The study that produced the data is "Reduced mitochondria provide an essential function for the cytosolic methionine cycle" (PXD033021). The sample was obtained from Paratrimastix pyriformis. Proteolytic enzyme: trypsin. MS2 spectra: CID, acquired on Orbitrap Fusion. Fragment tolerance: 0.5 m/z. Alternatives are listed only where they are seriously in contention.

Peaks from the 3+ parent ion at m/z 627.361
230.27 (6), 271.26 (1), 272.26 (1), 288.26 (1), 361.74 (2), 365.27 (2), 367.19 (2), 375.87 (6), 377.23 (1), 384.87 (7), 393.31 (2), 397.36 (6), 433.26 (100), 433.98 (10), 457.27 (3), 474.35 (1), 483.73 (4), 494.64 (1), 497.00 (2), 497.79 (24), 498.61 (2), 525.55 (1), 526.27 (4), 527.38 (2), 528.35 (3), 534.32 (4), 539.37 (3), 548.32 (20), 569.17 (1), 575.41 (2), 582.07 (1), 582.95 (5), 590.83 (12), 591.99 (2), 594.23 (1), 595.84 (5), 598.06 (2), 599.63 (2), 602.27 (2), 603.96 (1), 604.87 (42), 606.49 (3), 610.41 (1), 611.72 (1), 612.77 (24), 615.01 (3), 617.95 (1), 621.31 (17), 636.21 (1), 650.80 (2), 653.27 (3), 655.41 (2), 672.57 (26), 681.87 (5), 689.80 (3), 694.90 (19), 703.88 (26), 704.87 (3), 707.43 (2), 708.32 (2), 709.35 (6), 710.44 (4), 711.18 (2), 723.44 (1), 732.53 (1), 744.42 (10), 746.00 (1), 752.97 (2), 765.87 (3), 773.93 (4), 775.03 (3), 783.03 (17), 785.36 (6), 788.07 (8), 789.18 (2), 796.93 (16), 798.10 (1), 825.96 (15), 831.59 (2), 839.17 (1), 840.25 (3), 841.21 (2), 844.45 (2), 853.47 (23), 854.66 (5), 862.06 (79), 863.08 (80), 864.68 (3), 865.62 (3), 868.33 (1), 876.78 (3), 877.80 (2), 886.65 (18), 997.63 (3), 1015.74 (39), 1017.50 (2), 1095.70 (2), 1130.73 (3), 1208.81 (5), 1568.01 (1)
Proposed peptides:
#1 (+229.16)-YK(+229.16)DETLPTWLR | near certain
Modified residues: a TMT 6/10/11-plex tag on the N-terminus and a TMT 6/10/11-plex tag on K2; Elemental formula: C82[13C]8H140N18[15N]2O23; Calculated monoisotopic mass: 1879.0609 Da; Explained intensity: 47%; Bond coverage: 10 of 10; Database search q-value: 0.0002; Species: Paratrimastix pyriformis
Ions assigned:
575.41	y4
672.57	y5
886.65	y7
1015.74	y8
1130.73	y9
744.42	y10^2+
375.87	b2^2+
433.26	b3^2+
497.79	b4^2+
548.32	b5^2+
1208.81	b6
604.87	b6^2+
703.88	b8^2+
796.93	b9^2+
853.47	b10^2+
997.63	y8-H2O
694.90	b8-H2O^2+
788.07	b9-H2O^2+